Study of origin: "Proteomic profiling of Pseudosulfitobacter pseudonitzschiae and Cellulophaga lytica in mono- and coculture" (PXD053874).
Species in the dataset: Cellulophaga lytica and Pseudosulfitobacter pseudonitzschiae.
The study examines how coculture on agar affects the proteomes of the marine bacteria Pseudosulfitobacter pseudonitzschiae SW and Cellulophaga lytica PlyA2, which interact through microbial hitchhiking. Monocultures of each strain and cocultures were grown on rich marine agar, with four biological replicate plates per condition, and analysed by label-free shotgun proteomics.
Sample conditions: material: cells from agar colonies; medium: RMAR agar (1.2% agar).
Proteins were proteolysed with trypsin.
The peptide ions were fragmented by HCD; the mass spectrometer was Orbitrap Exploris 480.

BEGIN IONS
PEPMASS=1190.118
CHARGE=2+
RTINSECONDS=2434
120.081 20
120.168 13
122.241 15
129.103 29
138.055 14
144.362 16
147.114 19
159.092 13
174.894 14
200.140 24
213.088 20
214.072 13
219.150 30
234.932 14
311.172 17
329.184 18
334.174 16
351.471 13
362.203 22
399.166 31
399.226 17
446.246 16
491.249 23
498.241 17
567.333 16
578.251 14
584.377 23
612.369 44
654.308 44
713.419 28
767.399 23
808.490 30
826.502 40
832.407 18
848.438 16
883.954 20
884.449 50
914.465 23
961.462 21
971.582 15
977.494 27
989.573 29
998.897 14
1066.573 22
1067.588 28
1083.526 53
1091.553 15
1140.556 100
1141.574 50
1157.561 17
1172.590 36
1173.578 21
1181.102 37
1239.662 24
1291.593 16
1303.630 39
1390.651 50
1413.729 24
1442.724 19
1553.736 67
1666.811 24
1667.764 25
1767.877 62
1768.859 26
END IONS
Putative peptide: AKELGLTIYSYPEFLYEQSK
How sure: 99%
Modifications: none | Formula: C112H167N23O34 | Share of listed intensity explained: 54% | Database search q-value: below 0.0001 | Neutral mass: 2378.221 Da
Fragment assignments:
120.081: Imm-F
129.103: y1-H2O
147.114: y1
200.140: b2
311.172: b3-H2O
329.184: b3
362.203: y3
491.249: y4
584.377: a6
612.369: b6
654.308: y5
713.419: b7
767.399: y6
808.490: b8-H2O
826.502: b8
884.449: y14^2+
914.465: y7
989.573: b9
1140.556: y9
1181.102: prec-H2O^2+
1239.662: b11
1303.630: y10
1390.651: y11
1553.736: y12
1666.811: y13
1767.877: y14